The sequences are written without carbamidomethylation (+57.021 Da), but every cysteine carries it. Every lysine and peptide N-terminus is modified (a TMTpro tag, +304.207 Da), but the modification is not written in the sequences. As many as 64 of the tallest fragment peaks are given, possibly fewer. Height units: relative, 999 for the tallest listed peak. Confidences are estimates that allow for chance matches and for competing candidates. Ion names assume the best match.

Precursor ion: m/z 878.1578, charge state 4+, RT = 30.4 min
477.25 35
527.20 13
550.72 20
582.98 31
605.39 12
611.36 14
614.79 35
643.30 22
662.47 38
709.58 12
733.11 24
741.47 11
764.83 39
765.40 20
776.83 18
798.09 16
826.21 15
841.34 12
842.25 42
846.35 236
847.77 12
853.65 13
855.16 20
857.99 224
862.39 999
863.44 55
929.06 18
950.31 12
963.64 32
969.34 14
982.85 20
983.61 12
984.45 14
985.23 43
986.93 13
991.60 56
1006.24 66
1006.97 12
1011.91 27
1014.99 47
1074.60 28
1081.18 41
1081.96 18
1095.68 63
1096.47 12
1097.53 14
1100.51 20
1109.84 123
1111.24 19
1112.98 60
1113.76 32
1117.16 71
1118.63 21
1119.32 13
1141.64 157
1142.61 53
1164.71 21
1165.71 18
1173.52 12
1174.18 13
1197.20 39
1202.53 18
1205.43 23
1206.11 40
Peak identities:
m/z 857.99: y17++
m/z 1014.99: y20++ +GQE
m/z 1141.64: y23++ +GPV
m/z 477.25: b2 +GD
m/z 963.64: b7
m/z 991.60: b17++
Likeliest peptide: GDQGPM(+15.99)GHQGPVGQEGEP(+15.99)GRP(+15.99)GSP(+15.99)GLP(+15.99)GM(+15.99)P(+15.99)GR 0.30; GDQGP(+15.99)MGHQGPVGQEGEP(+15.99)GRP(+15.99)GSP(+15.99)GLP(+15.99)GM(+15.99)P(+15.99)GR 0.10
Measured neutral mass: 3508.602 Da

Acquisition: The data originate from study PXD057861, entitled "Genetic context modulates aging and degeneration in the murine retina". organism=Mus musculus. Conditions of this sample: material: retina; mixed conditions: nine mouse strains at 4, 12 and 18 months, both sexes, plus pooled carrier channel. Enzymatic digestion was performed using trypsin. Fragmentation was carried out by CID, with Orbitrap Eclipse as the instrument. MS2 resolution: low (0.5 m/z tolerance).